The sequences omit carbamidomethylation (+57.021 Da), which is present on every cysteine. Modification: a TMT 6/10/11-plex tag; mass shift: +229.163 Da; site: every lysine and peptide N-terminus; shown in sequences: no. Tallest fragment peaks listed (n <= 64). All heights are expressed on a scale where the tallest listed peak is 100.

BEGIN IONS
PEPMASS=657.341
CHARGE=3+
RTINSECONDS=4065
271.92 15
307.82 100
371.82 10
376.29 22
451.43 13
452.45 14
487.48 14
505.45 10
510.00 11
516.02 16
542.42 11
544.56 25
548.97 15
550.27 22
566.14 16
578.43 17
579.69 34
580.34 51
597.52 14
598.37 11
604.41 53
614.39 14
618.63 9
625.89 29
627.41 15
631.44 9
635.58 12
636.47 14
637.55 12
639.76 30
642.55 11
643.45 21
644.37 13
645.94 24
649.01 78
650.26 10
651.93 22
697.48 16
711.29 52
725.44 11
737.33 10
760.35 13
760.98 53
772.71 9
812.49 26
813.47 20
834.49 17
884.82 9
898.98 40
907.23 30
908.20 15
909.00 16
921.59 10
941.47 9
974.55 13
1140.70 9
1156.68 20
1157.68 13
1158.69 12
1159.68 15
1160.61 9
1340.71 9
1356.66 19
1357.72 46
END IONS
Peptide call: RLDQCQQYVVFER
ID confidence: high
Modified residues: only the fixed ones | Calculated mass: 1969.0043 Da | Share of listed intensity explained: 25% | Bond coverage: 6 of 12 | Measured neutral mass: 1969.001 Da
Identified fragments: 307.82 b3^2+; 711.29 b9^2+; 579.69 b7^2+; 812.49 y6; 550.27 y4; 1356.66 y10; 516.02 b6^2+; 614.39 b3; 451.43 y3; 760.35 b10^2+; 725.44 b4-NH3; 371.82 b4^2+; 631.44 y5-H2O

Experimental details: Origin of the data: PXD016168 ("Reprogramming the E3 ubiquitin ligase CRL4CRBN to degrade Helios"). This one is from Homo sapiens. The sample: run type: fraction series; strain: Jurkat; material: cells; health: T-cell acute lymphoblastic leukemia cell line; time: 4 hours; tmt channels: vehicle (DMSO) x3, ALV1 1 µM, ALV2 1 µM; fraction: 24. Digestion enzyme: trypsin. Acquisition: CID on Orbitrap Fusion Lumos. MS2 resolution: low (0.5 m/z tolerance).